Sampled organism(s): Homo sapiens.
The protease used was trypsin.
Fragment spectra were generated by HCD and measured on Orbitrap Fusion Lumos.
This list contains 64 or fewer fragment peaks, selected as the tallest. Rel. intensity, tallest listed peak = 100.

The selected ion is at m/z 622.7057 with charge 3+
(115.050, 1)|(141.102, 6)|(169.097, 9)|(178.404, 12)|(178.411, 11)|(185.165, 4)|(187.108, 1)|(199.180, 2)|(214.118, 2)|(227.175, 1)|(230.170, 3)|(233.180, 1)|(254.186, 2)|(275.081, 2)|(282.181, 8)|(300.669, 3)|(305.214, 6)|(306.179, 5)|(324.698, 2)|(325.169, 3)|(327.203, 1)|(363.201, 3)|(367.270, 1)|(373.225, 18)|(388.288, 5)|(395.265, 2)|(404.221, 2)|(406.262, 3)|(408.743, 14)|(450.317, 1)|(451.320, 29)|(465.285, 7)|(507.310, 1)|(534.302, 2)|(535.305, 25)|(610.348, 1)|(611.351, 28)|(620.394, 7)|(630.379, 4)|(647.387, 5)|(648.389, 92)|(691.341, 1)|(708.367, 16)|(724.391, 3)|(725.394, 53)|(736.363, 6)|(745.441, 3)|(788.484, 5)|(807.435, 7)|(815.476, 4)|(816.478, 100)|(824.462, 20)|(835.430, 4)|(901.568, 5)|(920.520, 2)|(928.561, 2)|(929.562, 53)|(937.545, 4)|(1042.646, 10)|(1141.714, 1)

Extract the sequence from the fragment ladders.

In neutral form, the 3+ precursor at m/z 622.7057 has a mass of 1865.095 Da.

y ions read from the C-terminal end; the starting point is water plus a proton (19.018):
y1 451.320: +432.302 = K(+304.21)
y2 611.351: +160.031 = C(+57.02)
y3 725.394: +114.043 = N
y4 824.462: +99.068 = V
y5 937.545: +113.083 = L/I
From the last y ion to the whole peptide (MH+): 928.56 = a gap, left open

Take a proton (1.007) as the start and read the b series from the N-terminus:
b1 406.262: +405.255 = T with the terminal +304.21
b2 535.305: +129.043 = E
b3 648.389: +113.084 = L/I
b4 745.441: +97.052 = P
b5 816.478: +71.037 = A
b6 929.562: +113.084 = L/I
b7 1042.646: +113.084 = L/I
b8 1141.714: +99.068 = V
From the end of the b ladder to the whole peptide (MH+, less water): 706.38 = a gap, left open

Answer: the peptide is [TMTpro]-TEIPALLVNC[Carbamidomethyl]K[TMTpro], with calculated mass 1865.094 Da. These steps cannot tell L from I.

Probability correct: 99%
Fragment ions: 451.32 -> y1, 611.35 -> y2, 306.18 -> y2++, 725.39 -> y3, 363.20 -> y3++, 824.46 -> y4, 937.55 -> y5, 406.26 -> b1, 535.31 -> b2, 648.39 -> b3, 745.44 -> b4, 816.48 -> b5, 929.56 -> b6, 1042.65 -> b7, 1141.71 -> b8, 708.37 -> y3-NH3, 807.44 -> y4-NH3, 404.22 -> y4-NH3++, 920.52 -> y5-NH3, 630.38 -> b3-H2O, 507.31 -> a2, 620.39 -> a3, 788.48 -> a5, 901.57 -> a6, 141.10 -> internal PA-CO, 169.10 -> internal PA, 199.18 -> internal LL-CO, 214.12 -> internal VN, 227.18 -> internal LL, 275.08 -> internal NC[Carbamidomethyl], 282.18 -> internal IPA, 327.20 -> internal LVN, 395.27 -> internal IPAL, 305.21 -> cleaved tag